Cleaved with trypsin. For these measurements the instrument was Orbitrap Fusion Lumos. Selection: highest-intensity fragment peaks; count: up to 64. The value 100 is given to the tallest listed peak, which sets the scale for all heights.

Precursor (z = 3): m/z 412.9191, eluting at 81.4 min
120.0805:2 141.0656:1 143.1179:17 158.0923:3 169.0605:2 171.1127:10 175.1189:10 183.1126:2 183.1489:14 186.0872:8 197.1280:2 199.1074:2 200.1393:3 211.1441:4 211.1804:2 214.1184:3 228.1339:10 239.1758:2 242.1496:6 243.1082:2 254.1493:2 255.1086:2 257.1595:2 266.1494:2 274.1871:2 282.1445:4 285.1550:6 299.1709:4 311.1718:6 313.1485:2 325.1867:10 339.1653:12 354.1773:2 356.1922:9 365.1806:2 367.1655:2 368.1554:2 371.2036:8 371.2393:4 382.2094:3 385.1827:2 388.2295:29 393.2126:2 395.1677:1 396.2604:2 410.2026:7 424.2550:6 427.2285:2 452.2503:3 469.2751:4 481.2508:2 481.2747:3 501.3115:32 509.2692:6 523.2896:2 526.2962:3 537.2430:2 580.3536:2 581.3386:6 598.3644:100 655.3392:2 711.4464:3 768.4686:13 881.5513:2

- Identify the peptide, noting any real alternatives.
  AVANLGLPINVR
Est. probability: 99%

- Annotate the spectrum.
  175.1189 -> y1 | 274.1871 -> y2 | 388.2295 -> y3 | 501.3115 -> y4 | 598.3644 -> y5 | 711.4464 -> y6 | 768.4686 -> y7 | 881.5513 -> y8 | 171.1127 -> b2 | 242.1496 -> b3 | 356.1922 -> b4 | 469.2751 -> b5 | 526.2962 -> b6 | 158.0923 -> y1-NH3 | 257.1595 -> y2-NH3 | 371.2036 -> y3-NH3 | 581.3386 -> y5-NH3 | 339.1653 -> b4-NH3 | 452.2503 -> b5-NH3 | 509.2692 -> b6-NH3 | 143.1179 -> a2 | 183.1489 -> internal-LP-CO | 186.0872 -> internal-AN | 200.1393 -> internal-NL-CO | 211.1441 -> internal-LP | 214.1184 -> internal-NV | 228.1339 -> internal-NL | 285.1550 -> internal-VAN | 299.1709 -> internal-ANL | 325.1867 -> internal-PIN | 424.2550 -> internal-PINV

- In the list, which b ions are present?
  b2, b3, b4, b5 and b6.